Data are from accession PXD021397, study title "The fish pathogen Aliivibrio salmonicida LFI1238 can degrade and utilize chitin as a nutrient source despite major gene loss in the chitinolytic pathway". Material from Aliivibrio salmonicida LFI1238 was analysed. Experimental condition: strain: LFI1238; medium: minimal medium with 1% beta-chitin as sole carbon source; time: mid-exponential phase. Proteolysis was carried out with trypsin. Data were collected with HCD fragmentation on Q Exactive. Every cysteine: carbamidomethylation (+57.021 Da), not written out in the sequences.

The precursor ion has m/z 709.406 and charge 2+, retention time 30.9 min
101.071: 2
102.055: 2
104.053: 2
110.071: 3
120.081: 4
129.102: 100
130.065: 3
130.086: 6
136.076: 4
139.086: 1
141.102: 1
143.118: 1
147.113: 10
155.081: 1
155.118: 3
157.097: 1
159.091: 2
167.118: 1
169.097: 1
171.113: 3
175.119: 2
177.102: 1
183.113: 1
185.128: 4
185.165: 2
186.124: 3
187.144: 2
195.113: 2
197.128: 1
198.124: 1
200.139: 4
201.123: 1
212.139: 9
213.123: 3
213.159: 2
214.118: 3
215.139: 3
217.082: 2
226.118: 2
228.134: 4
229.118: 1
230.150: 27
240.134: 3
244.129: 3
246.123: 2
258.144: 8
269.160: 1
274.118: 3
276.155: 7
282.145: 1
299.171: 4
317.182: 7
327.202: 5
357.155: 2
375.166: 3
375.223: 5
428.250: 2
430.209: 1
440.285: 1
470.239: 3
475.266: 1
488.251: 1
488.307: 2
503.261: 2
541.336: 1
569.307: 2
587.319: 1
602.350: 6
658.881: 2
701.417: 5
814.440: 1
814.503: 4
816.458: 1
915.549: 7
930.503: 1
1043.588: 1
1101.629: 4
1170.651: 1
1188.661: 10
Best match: TKSWTLVNIVEK - very high
Explained intensity: 73%
Backbone bonds with an ion: 11 of 11
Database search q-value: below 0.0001
Species: Aliivibrio salmonicida
Measured neutral mass: 1416.797 Da
Fragment annotation:
* 102.06 = immonium E
* 129.10 = y(1)-H2O
* 130.09 = y(1)-NH3
* 147.11 = y(1)
* 159.09 = immonium W
* 212.14 = b(2)-H2O
* 213.12 = b(2)-NH3
* 230.15 = b(2)
* 258.14 = y(2)-H2O
* 276.16 = y(2)
* 299.17 = b(3)-H2O
* 317.18 = b(3)
* 327.20 = internal LVN
* 357.16 = internal SWT-H2O
* 375.17 = internal SWT
* 375.22 = y(3)
* 428.25 = internal TLVN
* 440.29 = internal LVNI
* 475.27 = a(4)
* 488.25 = internal SWTL
* 488.31 = y(4)
* 503.26 = b(4)
* 602.35 = y(5)
* 658.88 = y(11)++
* 701.42 = y(6)
* 814.50 = y(7)
* 816.46 = b(7)
* 915.55 = y(8)
* 930.50 = b(8)
* 1043.59 = b(9)
* 1101.63 = y(9)
* 1170.65 = y(10)-H2O
* 1188.66 = y(10)